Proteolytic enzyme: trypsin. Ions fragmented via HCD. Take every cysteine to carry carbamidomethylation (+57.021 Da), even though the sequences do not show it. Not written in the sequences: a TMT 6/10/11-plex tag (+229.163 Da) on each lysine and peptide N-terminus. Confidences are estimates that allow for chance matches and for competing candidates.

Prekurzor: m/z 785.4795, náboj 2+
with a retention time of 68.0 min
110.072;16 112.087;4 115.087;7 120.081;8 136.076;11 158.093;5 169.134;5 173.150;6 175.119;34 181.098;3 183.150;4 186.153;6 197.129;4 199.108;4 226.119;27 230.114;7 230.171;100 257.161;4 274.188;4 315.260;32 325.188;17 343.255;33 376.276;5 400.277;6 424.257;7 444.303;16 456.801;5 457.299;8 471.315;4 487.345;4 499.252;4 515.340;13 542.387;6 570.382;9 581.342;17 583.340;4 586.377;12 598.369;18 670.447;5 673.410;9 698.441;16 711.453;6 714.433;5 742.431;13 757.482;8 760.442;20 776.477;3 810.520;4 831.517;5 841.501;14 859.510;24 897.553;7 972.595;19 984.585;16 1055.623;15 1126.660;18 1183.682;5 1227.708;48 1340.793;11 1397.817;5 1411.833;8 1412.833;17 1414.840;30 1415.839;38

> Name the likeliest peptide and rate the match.
ITAASSVIPQVVR
Match confidence: firm, 99%
Runners-up: none

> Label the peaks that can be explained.
112.087,immonium R-NH3
158.093,y1-NH3
175.119,y1
226.119,internal PQ
230.114,internal AAS
230.171,whole tag
257.161,y2-NH3
274.188,y2
315.260,a1
325.188,internal PQV
343.255,b1
424.257,internal PQVV
444.303,b2
487.345,a3
515.340,b3
581.342,y5-NH3
586.377,b4
598.369,y5
673.410,b5
711.453,y6
742.431,b6-H2O
760.442,b6
776.477,precursor-H2O^2
810.520,y7
831.517,a7
841.501,b7-H2O
859.510,b7
897.553,y8
972.595,b8
984.585,y9
1055.623,y10
1126.660,y11
1227.708,y12

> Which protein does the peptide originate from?
Su(Var)2-HP2, isoform A (Su(var)2-HP2, A1Z9S6), residues 2439 to 2451.

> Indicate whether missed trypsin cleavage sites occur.
No, none.

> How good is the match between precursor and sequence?
Compared with the calculated m/z (785.4799), the error amounts to -0.5 ppm.